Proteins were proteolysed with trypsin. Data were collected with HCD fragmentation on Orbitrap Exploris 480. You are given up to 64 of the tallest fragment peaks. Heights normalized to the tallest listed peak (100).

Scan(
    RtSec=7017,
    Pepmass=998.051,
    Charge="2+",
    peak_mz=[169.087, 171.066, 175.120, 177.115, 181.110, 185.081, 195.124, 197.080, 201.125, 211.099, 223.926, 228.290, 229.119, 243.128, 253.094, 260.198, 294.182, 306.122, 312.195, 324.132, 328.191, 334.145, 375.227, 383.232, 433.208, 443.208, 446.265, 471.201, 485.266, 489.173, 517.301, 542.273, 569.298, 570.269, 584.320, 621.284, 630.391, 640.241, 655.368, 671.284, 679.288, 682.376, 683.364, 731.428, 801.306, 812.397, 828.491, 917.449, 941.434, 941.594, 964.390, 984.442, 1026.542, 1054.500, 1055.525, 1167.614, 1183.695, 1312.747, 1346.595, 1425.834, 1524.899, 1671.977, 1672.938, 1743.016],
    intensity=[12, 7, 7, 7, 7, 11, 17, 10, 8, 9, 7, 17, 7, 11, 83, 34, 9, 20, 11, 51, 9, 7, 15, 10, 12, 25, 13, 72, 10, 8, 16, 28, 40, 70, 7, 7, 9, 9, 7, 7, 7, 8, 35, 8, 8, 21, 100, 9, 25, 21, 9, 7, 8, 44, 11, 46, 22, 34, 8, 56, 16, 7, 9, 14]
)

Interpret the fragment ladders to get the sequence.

Precursor m/z 998.051 at 2+ works out to 1994.087 Da neutral mass.

From a start of water plus a proton (19.018), the y ions read from the C-terminal end:
y2 260.198: +241.180 = perhaps K + L/I (order unknown)
y3 375.227: +115.029 = D
y4 446.265: +71.038 = A
y5 517.301: +71.036 = A
y6 630.391: +113.090 = L/I
y7 731.428: +101.037 = T
y8 828.491: +97.063 = P
y(n) 1183.695: +355.204 = residues not identified by this step
y(n) 1312.747: +129.052 = E
y(n) 1425.834: +113.087 = L/I
y(n) 1524.899: +99.065 = V
y(n) 1671.977: +147.078 = F
y(n) 1743.016: +71.039 = A
Gap from the last y ion to MH+: 252.08 = perhaps D + H (order unknown)

b series read N-terminus first; origin at a proton (1.007):
b2 253.094: +252.087 = perhaps D + H (order unknown)
b3 324.132: +71.038 = A
b4 471.201: +147.069 = F
b5 570.269: +99.068 = V
b6 683.364: +113.095 = L/I
b7 812.397: +129.033 = E
b8 941.434: +129.037 = E
b10 1167.614: +226.180 = tentatively L/I + L/I

That gives {252.087}AFVLEE{226.180}PTLAAD{241.180}; these steps do not settle the rest. Mass does not tell L from I, so L stands for either.

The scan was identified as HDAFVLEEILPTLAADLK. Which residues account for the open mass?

252.087 Da is HD, whose residues add up to 252.086.
226.180 Da is IL, whose residues add up to 226.168.
241.180 Da is LK, whose residues add up to 241.179.
Its calculated mass is 1994.072 Da, and the precursor gives 1994.087.

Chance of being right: 99%
Ion assignments: 201.13 is int(DL-CO); 229.12 is int(DL); 253.09 is b2+; 260.20 is y2+; 294.18 is int(LPT-H2O); 306.12 is b3-H2O+; 312.20 is int(LPT); 324.13 is b3+; 334.15 is int(DAF); 375.23 is y3+; 383.23 is int(PTLA); 433.21 is int(DAFV); 443.21 is a4+; 446.27 is y4+; 471.20 is b4+; 485.27 is int(LEEI); 517.30 is y5+; 542.27 is a5+; 569.30 is int(PTLAAD); 570.27 is b5+; 584.32 is b10++; 630.39 is y6+; 683.36 is b6+; 731.43 is y7+; 812.40 is b7+; 828.49 is y8+; 941.43 is b8+; 1167.61 is b10+; 1183.70 is y11+; 1312.75 is y12+; 1425.83 is y13+; 1524.90 is y14+; 1671.98 is y15+; 1743.02 is y16+